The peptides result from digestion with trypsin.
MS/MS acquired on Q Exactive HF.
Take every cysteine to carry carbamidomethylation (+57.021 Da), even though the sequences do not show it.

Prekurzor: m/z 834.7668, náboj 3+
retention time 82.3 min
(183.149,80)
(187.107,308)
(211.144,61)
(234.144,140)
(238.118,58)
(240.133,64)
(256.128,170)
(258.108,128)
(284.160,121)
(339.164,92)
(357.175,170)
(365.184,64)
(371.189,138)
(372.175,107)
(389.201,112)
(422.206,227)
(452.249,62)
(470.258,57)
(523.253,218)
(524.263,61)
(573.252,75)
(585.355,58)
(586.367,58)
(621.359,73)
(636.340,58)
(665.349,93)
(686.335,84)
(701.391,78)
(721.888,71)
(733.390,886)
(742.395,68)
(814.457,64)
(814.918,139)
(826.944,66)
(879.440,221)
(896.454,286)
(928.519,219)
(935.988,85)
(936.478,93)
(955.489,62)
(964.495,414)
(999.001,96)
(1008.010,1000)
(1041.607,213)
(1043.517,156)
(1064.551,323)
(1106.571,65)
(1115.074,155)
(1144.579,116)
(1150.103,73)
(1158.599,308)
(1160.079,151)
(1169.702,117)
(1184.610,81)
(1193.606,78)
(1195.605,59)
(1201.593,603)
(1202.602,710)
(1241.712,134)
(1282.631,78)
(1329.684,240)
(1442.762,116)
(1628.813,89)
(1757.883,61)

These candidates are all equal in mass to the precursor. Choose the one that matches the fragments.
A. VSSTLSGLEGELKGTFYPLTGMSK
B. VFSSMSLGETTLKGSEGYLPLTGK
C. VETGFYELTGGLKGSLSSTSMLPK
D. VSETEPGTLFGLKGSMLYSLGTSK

Choice A, VSSTLSGLEGELKGTFYPLTGMSK.

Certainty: 99%
Fragment assignments: 183.149 (int PL-CO), 187.107 (b2), 211.144 (int PL), 234.144 (y2), 256.128 (b3-H2O), 357.175 (b4-H2O), 365.184 (y3), 389.201 (int SSTL), 422.206 (y4), 470.258 (b5-H2O), 523.253 (y5), 636.340 (y6), 665.349 (y12++), 721.888 (y13++), 733.390 (y7), 814.918 (y15++), 879.440 (y16++), 896.454 (y8), 935.988 (y17++), 955.489 (y18-H2O++), 964.495 (y18++), 999.001 (y19-H2O++), 1008.010 (y19++), 1043.517 (y9), 1064.551 (y20++), 1106.571 (y21-NH3++), 1115.074 (y21++), 1144.579 (y10), 1158.599 (y22++), 1193.606 (y23-NH3++), 1201.593 (y11), 1202.602 (y11 M+1), 1329.684 (y12), 1442.762 (y13), 1757.883 (y16)